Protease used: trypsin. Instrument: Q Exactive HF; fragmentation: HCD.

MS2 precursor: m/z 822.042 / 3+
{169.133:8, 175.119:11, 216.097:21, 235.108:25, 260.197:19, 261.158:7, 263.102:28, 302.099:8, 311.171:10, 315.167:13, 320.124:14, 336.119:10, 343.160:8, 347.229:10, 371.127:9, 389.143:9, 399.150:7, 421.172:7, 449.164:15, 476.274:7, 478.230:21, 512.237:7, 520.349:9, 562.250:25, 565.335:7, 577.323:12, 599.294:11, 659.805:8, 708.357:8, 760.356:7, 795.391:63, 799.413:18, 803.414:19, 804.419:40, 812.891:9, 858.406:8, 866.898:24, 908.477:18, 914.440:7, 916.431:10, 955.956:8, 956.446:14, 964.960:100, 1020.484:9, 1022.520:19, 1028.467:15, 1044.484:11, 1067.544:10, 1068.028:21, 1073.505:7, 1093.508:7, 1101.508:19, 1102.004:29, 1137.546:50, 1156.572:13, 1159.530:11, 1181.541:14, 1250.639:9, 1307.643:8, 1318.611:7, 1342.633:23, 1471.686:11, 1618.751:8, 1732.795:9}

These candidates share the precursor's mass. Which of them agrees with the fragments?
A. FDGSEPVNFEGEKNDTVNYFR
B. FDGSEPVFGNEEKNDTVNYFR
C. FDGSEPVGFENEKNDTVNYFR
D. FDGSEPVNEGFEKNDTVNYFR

Option A. b and y ions that find a matching peak: 16 for A, 13 for B, 13 for C and 14 for D.

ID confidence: near certain
What each peak is: 175.119 -> y1+ | 235.108 -> a2+ | 263.102 -> b2+ | 311.171 -> internal-PVN | 315.167 -> internal-GEK | 320.124 -> b3+ | 389.143 -> b4-H2O+ | 478.230 -> internal-TVNY | 599.294 -> y4+ | 799.413 -> y6+ | 866.898 -> y14++ | 914.440 -> y7+ | 916.431 -> y15++ | 955.956 -> y16-H2O++ | 956.446 -> y16-NH3++ | 964.960 -> y16++ | 1020.484 -> y17-H2O++ | 1028.467 -> y8+ | 1101.508 -> y19++ | 1102.004 -> y19++ iso1 | 1156.572 -> y9+ | 1342.633 -> y11+ | 1471.686 -> y12+ | 1618.751 -> y13+ | 1732.795 -> y14+